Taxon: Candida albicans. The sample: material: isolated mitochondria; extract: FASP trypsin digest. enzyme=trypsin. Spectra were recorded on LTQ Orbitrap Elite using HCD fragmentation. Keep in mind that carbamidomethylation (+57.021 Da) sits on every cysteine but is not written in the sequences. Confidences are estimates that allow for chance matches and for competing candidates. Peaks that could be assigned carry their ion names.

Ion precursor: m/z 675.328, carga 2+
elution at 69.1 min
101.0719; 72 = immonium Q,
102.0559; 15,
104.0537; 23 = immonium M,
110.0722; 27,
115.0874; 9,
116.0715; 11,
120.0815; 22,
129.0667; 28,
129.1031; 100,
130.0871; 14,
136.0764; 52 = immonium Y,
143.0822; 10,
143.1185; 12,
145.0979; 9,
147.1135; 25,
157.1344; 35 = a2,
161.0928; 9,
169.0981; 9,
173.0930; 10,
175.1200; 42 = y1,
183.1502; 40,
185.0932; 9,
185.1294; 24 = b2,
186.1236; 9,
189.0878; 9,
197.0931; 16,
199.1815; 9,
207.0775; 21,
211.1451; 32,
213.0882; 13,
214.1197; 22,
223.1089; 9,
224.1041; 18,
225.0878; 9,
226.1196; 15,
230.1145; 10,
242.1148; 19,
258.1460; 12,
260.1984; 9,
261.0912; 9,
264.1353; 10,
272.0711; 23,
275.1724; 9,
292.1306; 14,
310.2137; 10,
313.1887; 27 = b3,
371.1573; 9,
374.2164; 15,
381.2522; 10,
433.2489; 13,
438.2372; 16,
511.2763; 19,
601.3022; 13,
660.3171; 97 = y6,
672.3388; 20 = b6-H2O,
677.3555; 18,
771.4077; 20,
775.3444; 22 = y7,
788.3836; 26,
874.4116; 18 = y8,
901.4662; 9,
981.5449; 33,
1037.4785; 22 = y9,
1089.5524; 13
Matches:
  ALQYVDPAMADR | fairly high
Monoisotopic mass: 1348.6445 Da
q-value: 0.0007
Protein: Kynurenine 3-monooxygenase (BNA4, Q5A7M3)
Protein positions: 66-77
Precursor neutral mass: 1348.641 Da
Order taken from the database: A1-L2, P7-D11